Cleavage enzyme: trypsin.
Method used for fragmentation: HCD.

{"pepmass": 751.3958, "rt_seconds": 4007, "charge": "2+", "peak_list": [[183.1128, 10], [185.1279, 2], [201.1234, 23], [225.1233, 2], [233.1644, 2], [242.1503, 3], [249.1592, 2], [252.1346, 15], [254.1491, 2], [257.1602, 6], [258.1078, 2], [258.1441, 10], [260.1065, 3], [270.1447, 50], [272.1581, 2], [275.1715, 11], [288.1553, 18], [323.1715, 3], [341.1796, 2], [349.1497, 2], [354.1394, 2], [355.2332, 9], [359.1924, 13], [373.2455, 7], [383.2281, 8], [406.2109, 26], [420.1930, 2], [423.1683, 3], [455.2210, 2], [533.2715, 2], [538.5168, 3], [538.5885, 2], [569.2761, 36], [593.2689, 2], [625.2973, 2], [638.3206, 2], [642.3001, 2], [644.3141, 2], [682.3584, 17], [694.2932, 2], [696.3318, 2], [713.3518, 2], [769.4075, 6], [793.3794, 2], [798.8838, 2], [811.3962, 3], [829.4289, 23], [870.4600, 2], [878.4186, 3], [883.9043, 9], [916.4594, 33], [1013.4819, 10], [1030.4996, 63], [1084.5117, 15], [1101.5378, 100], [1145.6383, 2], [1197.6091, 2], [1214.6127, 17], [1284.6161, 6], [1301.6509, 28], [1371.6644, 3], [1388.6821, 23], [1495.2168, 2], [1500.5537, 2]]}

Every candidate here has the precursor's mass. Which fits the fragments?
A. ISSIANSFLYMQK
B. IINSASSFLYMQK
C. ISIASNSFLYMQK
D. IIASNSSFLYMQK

Answer: A
b and y ions matched to peaks: 13 for A, 7 for B, 10 for C and 7 for D.

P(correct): 99%
Ions assigned: 183.11 -> b2-18, 185.13 -> int. IA, 201.12 -> b2, 254.15 -> int. SIA-18, 257.16 -> y2-18, 258.14 -> y2-17, 260.11 -> int. MQ, 270.14 -> b3-18, 272.16 -> int. SIA, 275.17 -> y2, 288.16 -> b3, 349.15 -> int. NSF, 359.19 -> int. SSIA, 383.23 -> b4-18, 406.21 -> y3, 423.17 -> int. YMQ, 569.28 -> y4, 682.36 -> y5, 829.43 -> y6, 916.46 -> y7, 1013.48 -> y8-17, 1030.50 -> y8, 1084.51 -> y9-17, 1101.54 -> y9, 1214.61 -> y10, 1284.62 -> y11-17, 1301.65 -> y11, 1371.66 -> y12-17, 1388.68 -> y12